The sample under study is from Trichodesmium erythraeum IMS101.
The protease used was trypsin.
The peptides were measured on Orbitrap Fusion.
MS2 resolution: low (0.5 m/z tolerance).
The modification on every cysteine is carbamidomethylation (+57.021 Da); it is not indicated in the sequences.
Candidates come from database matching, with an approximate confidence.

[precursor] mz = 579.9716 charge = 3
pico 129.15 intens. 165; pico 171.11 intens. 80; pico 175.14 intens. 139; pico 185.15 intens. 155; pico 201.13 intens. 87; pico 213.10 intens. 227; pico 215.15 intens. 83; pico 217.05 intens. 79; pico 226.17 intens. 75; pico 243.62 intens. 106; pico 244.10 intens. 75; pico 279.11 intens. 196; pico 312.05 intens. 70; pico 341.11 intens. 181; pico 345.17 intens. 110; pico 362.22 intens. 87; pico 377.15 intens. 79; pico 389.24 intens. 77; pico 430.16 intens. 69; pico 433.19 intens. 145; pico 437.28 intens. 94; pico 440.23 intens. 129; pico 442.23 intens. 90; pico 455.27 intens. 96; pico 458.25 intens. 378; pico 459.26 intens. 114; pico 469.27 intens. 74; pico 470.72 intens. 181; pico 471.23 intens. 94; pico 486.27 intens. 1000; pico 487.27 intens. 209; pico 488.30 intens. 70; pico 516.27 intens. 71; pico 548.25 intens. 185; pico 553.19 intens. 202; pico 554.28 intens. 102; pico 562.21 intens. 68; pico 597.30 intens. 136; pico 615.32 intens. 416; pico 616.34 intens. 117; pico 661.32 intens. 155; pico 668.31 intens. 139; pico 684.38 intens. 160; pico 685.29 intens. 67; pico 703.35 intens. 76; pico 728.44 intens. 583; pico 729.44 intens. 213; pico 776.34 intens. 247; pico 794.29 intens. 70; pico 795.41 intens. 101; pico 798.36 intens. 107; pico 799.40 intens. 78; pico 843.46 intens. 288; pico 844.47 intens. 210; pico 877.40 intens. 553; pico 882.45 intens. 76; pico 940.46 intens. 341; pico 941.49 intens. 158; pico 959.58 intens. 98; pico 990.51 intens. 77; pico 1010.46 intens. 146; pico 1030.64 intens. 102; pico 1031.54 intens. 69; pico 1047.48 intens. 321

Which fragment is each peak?
175.14 = y(1), 389.24 = y(3), 486.27 = y(4), 243.62 = y(4)++, 615.32 = y(5), 728.44 = y(6), 843.46 = y(7), 940.46 = y(8), 470.72 = y(8)++, 217.05 = b(2), 345.17 = b(3), 458.25 = b(4), 684.38 = b(6), 798.36 = b(7), 1010.46 = b(9), 562.21 = b(10)++, 469.27 = y(4)-NH3, 597.30 = y(5)-H2O, 440.23 = b(4)-H2O, 877.40 = b(8)-H2O, 430.16 = a(4), 459.26 = b(4) iso1, 487.27 = y(4) iso1, 616.34 = y(5) iso1, 685.29 = b(6) iso1, 729.44 = y(6) iso1, 941.49 = y(8) iso1

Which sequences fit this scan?
TDKIPENPDIEPLTR
Confidence: very high

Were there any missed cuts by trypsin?
1 missed, following K3.

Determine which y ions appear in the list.
y1, y3, y4, y5, y6, y7 and y8.

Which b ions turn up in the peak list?
b2, b3, b4, b6, b7, b9 and b10.